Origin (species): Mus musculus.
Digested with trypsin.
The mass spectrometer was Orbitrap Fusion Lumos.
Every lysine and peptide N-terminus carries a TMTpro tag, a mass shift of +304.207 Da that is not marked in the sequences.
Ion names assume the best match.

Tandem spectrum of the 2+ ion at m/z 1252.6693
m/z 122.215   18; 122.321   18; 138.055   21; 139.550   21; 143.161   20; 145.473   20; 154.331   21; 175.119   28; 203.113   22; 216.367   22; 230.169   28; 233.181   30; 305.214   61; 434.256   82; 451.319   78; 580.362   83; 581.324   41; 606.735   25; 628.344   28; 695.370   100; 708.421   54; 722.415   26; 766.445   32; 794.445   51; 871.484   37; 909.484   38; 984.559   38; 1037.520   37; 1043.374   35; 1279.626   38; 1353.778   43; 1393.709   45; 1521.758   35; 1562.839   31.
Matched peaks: [(451.32, "y1 +K"), (580.36, "y2 +E"), (708.42, "y3 +Q"), (871.48, "y4 +Y"), (984.56, "y5 +L"), (1353.78, "y8 +QLQ"), (434.26, "b1 +E"), (581.32, "b2 +F"), (695.37, "b3 +N"), (794.45, "b4 +V"), (1037.52, "b6 +NE"), (1279.63, "b8 +NQ"), (766.45, "a4"), (305.21, "whole tag")]
Ranking:
#1 EFNVNENQLQLYQEK, 99%
Elemental formula: C99[13C]14H176N24[15N]4O35
Matched intensity: 59%
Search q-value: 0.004
Source protein: 1-phosphatidylinositol 4,5-bisphosphate phosphodiesterase gamma-2 (Plcg2, Q8CIH5)
Species: Mus musculus
Order not fixed by the main ion series: N5-E6, L9-Q10